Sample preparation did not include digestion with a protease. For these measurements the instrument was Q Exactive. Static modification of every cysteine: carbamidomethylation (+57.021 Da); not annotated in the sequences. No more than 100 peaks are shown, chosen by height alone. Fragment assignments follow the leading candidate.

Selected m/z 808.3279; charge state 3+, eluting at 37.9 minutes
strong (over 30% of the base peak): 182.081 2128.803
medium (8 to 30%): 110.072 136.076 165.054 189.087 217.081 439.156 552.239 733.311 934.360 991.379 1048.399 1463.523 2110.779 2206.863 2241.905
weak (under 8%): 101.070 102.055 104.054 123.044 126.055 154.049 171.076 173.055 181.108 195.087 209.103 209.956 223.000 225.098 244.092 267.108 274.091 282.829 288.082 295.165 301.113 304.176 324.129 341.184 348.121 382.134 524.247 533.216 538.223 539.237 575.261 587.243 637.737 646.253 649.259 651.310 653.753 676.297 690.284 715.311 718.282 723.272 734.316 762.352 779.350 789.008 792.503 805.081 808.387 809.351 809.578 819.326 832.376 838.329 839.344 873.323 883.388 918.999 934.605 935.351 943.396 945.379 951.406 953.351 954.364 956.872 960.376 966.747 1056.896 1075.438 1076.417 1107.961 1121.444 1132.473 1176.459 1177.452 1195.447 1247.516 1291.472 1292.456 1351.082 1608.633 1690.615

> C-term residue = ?
That is tyrosine (Y).

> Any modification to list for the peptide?
No.

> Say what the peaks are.
2128.80	b20
182.08	y1
136.08	immonium Y
2241.91	b21
217.08	b2
2110.78	b20-H2O
189.09	a2
1048.40	b10
934.36	b8
110.07	immonium H
439.16	int(GHED)
733.31	y6
1463.52	b14
991.38	b9
2206.86	y20
1132.47	y10
195.09	int(GH)
1291.47	b12
1121.44	b21^2
690.28	b6
101.07	immonium Q
1176.46	b11
1247.52	y11
295.17	y2
819.33	b7
575.26	b5
723.27	b14-H2O^2
324.13	int(GHE)
832.38	y7
102.06	immonium E
943.40	y8-NH3
1177.45	b11 13C
244.09	int(QD)
348.12	b3
676.30	y5
173.06	int(DG)
267.11	int(HE)
539.24	y4
734.32	y6 13C
715.31	y6-H2O
646.25	b12^2
104.05	immonium M
382.13	int(HED)
637.74	b12-NH3^2
288.08	int(DGD)
301.11	int(GQD)

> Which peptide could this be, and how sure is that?
SEMARDEDGGQDGDQVGHEDLY
Confidence: 0.99
Could also be: n/a